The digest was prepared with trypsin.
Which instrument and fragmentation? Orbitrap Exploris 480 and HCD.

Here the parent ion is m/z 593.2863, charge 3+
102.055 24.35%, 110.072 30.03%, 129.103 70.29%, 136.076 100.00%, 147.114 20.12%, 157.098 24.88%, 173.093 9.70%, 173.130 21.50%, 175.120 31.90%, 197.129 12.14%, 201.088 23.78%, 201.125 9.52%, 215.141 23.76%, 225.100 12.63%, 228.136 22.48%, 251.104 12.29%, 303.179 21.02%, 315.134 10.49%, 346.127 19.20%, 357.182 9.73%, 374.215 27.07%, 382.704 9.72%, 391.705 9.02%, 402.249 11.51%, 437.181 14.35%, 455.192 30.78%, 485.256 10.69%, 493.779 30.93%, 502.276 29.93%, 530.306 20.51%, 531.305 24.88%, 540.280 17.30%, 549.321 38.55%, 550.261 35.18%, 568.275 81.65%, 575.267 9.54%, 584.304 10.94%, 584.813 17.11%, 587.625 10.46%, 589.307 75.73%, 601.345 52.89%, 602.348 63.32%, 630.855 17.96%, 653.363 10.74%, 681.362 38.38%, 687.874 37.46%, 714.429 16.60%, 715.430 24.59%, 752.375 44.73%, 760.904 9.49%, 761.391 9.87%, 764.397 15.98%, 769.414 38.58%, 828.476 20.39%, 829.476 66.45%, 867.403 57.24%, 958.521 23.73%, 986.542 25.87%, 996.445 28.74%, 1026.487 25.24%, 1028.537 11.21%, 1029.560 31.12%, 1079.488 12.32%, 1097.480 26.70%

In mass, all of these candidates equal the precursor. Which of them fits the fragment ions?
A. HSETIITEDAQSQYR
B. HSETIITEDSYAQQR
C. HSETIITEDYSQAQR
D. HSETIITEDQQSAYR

C
Looking at matched b and y ions, we get 11 for A, 13 for B, 15 for C and 11 for D.

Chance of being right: 99%
Annotated peaks:
102.055	imm. E
110.072	imm. H
136.076	imm. Y
175.120	y(1)
197.129	internal TI-H2O
215.141	internal TI
225.100	b(2)
251.104	internal YS
303.179	y(2)
346.127	internal TED
374.215	y(3)
382.704	b(7)-H2O^2
391.705	b(7)^2
437.181	b(4)-H2O
455.192	b(4)
485.256	y(4)-NH3
502.276	y(4)
540.280	a(5)
550.261	b(5)-H2O
568.275	b(5)
589.307	y(5)
653.363	a(6)
681.362	b(6)
752.375	y(6)
764.397	b(7)-H2O
867.403	y(7)
996.445	y(8)
1026.487	b(9)
1079.488	y(9)-H2O
1097.480	y(9)
Apparently also in the isolation window: GVAENLAQVQR (2+), giving b(2) 157.098, b(3) 228.136, b(4) 357.182, y(3) 402.249, y(4) 530.306, b(6) 584.304, y(5) 601.345, y(6) 714.429, y(7) 828.476